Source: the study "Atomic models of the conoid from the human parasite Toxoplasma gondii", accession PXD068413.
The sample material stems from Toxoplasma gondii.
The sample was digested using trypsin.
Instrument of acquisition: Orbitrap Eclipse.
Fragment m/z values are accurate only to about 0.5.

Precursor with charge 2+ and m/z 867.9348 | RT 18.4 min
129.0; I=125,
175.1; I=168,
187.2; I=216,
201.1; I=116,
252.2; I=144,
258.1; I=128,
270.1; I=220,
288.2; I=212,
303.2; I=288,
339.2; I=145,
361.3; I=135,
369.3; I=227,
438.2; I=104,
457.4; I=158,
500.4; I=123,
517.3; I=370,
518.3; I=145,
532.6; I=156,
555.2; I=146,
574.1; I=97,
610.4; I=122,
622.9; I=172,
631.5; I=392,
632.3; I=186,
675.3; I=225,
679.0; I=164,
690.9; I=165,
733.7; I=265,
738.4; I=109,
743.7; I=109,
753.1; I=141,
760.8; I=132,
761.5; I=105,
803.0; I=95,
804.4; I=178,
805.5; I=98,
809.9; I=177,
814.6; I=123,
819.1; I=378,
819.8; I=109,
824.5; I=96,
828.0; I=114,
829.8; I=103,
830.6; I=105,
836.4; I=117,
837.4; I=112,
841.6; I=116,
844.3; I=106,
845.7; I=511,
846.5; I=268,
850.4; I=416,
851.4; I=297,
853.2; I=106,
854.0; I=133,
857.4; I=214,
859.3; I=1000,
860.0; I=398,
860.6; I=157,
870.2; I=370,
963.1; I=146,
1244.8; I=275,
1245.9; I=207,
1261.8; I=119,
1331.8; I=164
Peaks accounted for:
- 175.1: y1
- 361.3: y3
- 517.3: y4
- 632.3: y5
- 438.2: y8^2
- 1261.8: y12
- 631.5: y12^2
- 187.2: b2
- 288.2: b3
- 270.1: b3-H2O
- 369.3: b4-H2O
- 859.3: p-H2O^2
- 518.3: y4 isotope
Likeliest peptide: VSTVSPTTSVSGDRGER (0.99)
Modifications: none | Error: +0.4 ppm | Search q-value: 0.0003 | Protein match: Transmembrane protein (TGME49_233220, S8F2E2) | Taxon: Toxoplasma gondii | Precursor neutral mass: 1733.855 Da